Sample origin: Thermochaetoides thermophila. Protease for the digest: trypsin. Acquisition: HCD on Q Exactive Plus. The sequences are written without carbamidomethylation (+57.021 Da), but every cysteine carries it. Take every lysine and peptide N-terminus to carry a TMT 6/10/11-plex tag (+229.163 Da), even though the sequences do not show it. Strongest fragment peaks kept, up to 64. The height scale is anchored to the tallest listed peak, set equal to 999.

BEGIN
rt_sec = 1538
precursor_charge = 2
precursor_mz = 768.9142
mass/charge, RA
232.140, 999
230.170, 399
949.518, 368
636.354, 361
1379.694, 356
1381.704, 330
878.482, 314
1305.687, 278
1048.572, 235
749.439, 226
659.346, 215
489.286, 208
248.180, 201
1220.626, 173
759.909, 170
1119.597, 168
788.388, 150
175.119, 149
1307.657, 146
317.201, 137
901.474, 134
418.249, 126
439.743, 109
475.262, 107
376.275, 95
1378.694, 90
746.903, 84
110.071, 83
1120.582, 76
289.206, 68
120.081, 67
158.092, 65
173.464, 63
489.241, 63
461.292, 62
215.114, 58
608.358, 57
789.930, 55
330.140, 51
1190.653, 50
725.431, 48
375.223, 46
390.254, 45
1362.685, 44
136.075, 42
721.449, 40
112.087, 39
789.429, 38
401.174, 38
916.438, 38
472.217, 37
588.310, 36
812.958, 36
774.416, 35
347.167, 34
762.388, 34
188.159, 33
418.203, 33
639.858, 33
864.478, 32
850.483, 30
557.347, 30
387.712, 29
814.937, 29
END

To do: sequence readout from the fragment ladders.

Charge 2+ and m/z 768.9142 put the neutral mass of the precursor at 1535.814 Da.

y series, C-terminal end first, starting from the mass of water plus a proton (19.018):
y1 175.119: +156.101 = R
y2 232.140: +57.021 = G
y3 347.167: +115.027 = D
y4 418.203: +71.036 = A
y5 489.241: +71.038 = A
y6 588.310: +99.069 = V
y7 659.346: +71.036 = A
y8 788.388: +129.042 = E
y9 901.474: +113.086 = L/I
y(n) 1220.626: +319.152 = a gap consistent with R + Y
From the last y ion up to MH+: 316.20 = S with the terminal +229.16

b-ion ladder, read starting at the N-terminus, from a single proton (1.007):
b1 317.201: +316.194 = S with the terminal +229.16
b2 418.249: +101.048 = T
b3 489.286: +71.037 = A
b4 636.354: +147.068 = F
b5 749.439: +113.085 = L/I
b6 878.482: +129.043 = E
b7 949.518: +71.036 = A
b(n) 1190.653: +241.135 = a gap consistent with L/I + Q
b(n) 1305.687: +115.034 = D
Subtracting water and the last b ion from MH+: 213.12 = a gap consistent with G + R, or N + V

We match the spectrum to STAFIEAVAADGR, calculated mass 1535.815 Da. The ladders do not distinguish L from I.

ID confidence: confident, 99%
Assignments: imm R-NH3 at 112.087 | imm F at 120.081 | y1-NH3 at 158.092 | y1 at 175.119 | y2-NH3 at 215.114 | tag ion at 230.170 | y2 at 232.140 | a1 at 289.206 | b1 at 317.201 | y3-NH3 at 330.140 | y3 at 347.167 | a2 at 390.254 | y4-NH3 at 401.174 | y4 at 418.203 | b2 at 418.249 | a3 at 461.292 | y5-NH3 at 472.217 | y5 at 489.241 | b3 at 489.286 | y6 at 588.310 | a4 at 608.358 | b4 at 636.354 | y7 at 659.346 | b5 at 749.439 | precursor-H2O²⁺ at 759.909 | y8 at 788.388 | a6 at 850.483 | b6 at 878.482 | y9 at 901.474 | b7 at 949.518 | b10 at 1190.653 | y12 at 1220.626 | b11 at 1305.687